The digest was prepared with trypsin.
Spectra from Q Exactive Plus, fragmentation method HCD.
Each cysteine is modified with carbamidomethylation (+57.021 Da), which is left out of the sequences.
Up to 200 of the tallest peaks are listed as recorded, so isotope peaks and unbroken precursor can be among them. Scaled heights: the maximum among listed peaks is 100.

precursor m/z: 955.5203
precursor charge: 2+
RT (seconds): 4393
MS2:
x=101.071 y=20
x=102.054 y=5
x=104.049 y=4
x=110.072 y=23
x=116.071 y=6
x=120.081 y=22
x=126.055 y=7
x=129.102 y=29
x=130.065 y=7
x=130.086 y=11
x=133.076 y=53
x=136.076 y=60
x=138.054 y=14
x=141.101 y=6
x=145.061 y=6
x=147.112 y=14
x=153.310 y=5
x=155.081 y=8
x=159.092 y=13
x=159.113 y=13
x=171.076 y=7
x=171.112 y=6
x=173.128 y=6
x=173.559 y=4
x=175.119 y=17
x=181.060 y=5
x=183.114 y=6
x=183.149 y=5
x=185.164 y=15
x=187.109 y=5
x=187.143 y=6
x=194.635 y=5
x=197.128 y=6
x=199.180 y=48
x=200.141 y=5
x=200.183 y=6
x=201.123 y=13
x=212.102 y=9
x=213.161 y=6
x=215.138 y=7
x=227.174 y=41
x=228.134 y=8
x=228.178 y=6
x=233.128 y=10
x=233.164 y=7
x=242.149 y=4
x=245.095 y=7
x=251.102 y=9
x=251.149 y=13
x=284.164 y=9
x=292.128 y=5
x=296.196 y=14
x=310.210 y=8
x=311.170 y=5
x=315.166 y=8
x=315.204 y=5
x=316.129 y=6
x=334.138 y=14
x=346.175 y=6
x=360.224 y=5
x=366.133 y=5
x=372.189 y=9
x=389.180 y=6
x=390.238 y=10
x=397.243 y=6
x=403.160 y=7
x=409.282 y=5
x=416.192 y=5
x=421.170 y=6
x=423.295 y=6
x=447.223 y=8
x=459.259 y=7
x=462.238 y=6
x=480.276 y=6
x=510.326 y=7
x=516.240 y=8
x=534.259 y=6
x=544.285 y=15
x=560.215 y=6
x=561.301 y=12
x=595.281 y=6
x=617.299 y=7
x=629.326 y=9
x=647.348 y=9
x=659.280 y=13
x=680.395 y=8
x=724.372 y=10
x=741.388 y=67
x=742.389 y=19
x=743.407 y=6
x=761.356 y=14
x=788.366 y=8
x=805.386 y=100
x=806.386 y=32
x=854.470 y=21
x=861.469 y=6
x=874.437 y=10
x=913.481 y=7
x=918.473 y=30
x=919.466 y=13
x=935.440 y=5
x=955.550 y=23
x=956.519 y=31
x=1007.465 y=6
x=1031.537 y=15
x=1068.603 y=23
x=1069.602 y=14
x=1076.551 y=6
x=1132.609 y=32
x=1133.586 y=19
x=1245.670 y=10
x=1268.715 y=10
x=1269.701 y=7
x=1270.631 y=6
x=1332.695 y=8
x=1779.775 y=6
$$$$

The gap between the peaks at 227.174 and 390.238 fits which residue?
The residue matching the gap of 163.064 is tyrosine (Y), residue mass 163.063.

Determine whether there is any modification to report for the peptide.
Reportable modification: yes; oxidation on M12.

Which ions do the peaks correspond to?
147.112 (y1), 360.224 (y3), 561.301 (y5), 805.386 (y7), 918.473 (y8), 1031.537 (y9), 1132.609 (y10), 1245.670 (y11), 1332.695 (y12), 227.174 (b2), 390.238 (b3), 129.102 (y1-H2O), 130.086 (y1-NH3), 741.388 (y7-CH4SO), 788.366 (y7-NH3), 854.470 (y8-CH4SO), 1068.603 (y10-CH4SO), 1268.715 (y12-CH4SO), 459.259 (b4-H2O), 647.348 (b6-H2O), 861.469 (b8-H2O), 199.180 (a2), 560.215 (int PM(ox)SNN), 659.280 (int PM(ox)SNNV), 136.076 (imm(Y)), 200.183 (a2 isotope), 228.178 (b2 isotope), 742.389 (y7-CH4SO isotope), 806.386 (y7 isotope), 1069.602 (y10-CH4SO isotope)

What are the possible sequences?
- LIYSTSITLLPM(ox)SNNVK [99%]